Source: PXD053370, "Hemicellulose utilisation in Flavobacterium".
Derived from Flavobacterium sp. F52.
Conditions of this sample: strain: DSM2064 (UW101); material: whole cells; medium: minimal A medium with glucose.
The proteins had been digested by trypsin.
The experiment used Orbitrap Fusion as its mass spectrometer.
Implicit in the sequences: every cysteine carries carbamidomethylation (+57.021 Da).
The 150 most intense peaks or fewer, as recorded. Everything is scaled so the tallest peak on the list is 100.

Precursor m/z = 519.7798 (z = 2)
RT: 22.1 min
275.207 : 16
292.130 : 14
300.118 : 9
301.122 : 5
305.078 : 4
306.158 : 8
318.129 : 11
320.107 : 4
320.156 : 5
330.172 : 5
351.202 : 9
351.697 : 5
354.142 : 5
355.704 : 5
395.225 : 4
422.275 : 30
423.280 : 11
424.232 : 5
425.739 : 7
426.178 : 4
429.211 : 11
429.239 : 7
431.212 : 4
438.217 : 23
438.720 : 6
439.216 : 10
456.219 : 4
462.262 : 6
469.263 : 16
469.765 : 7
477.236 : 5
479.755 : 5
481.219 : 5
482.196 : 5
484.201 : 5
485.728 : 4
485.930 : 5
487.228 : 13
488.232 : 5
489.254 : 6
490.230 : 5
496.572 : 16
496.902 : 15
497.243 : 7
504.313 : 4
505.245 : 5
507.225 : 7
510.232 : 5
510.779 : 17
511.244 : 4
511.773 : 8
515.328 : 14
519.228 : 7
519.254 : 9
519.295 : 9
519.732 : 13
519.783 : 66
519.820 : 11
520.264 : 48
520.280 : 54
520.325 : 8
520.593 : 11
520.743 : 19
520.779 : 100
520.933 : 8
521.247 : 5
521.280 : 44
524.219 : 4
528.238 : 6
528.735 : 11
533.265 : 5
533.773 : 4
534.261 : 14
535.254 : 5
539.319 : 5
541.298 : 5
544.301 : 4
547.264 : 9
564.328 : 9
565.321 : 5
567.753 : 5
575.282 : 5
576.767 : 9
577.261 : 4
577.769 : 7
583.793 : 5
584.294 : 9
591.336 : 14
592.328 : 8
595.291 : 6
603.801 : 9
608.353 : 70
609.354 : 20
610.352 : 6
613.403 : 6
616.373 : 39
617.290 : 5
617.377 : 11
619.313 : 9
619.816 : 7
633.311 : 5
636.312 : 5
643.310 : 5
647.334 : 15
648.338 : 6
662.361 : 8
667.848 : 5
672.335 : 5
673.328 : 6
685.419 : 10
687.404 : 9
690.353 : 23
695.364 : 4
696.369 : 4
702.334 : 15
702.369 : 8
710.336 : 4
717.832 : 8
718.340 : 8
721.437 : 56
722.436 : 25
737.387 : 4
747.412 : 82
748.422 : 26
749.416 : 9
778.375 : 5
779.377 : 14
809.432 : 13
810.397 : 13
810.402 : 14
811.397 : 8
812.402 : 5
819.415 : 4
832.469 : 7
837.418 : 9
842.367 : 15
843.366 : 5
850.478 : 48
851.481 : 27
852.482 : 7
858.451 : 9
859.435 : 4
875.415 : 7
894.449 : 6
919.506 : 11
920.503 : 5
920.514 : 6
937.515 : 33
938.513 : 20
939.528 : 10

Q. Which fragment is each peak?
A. 275.207 [y2+], 300.118 [b3-H2O+], 318.129 [b3+], 422.275 [y3+], 423.280 [y3+ iso1], 425.739 [y6++], 429.211 [internal EIW], 431.212 [b4+], 438.217 [b7-NH3++], 438.720 [b7-NH3++ iso1], 469.263 [y7++], 469.765 [y7++ iso1], 510.779 [precursor-H2O++], 519.783 [precursor++], 520.280 [precursor++ iso1], 608.353 [y4+], 609.354 [y4+ iso1], 610.352 [y4+ iso2], 617.290 [b5+], 721.437 [y5+], 722.436 [y5+ iso1], 832.469 [y6-H2O+], 850.478 [y6+], 851.481 [y6+ iso1], 852.482 [y6+ iso2], 919.506 [y7-H2O+], 920.503 [y7-H2O+ iso1], 920.514 [y7-H2O+ iso1], 937.515 [y7+], 938.513 [y7+ iso1]

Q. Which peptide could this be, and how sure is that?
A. TSEIWFKK, 90%
Likely interfering peptide: ERTVGFFGK, charge 2, m/z 520.78; its peaks: 351.202 [y3+], 690.353 [b6+], 837.418 [b7+], 894.449 [b8+]